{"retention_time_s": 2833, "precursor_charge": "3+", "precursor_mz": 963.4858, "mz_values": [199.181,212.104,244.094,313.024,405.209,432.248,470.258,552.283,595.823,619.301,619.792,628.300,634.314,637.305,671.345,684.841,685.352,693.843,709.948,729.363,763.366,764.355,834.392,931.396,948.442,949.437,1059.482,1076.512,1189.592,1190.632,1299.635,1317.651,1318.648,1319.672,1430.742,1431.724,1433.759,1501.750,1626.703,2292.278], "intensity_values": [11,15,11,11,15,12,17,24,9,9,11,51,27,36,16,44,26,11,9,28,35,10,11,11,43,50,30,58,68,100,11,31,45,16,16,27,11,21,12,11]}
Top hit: NPATSVTSQGTQTLALQLQNAETQTER isolated at M+1
Reliability: strong, 90%
Not ruled out: -
Modifications: none | Share of listed intensity explained: 47% | From protein: Activating molecule in BECN1-regulated autophagy protein 1 (AMBRA1, Q9C0C7) | Organism: Homo sapiens | Precursor neutral mass: 2887.436 Da (M+1 peak) | Order taken from the database: N1-P2, A3-T7, S8-L14, T23-Q24, T25-R27
Annotation: b2 212.104 | y3 405.209 | b6-H2O 552.283 | y5 634.314 | b7 671.345 | y6 763.366 | y7 834.392 | y8-NH3 931.396 | y8 948.442 | y9-NH3 1059.482 | y9 1076.512 | y10 1189.592 | y11-H2O 1299.635 | y11 1317.651 | y11 13C 1318.648 | y12 1430.742 | y13 1501.750

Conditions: Organism of origin: Homo sapiens. The protein sample was treated with trypsin for digestion. Ion dissociation was performed by HCD.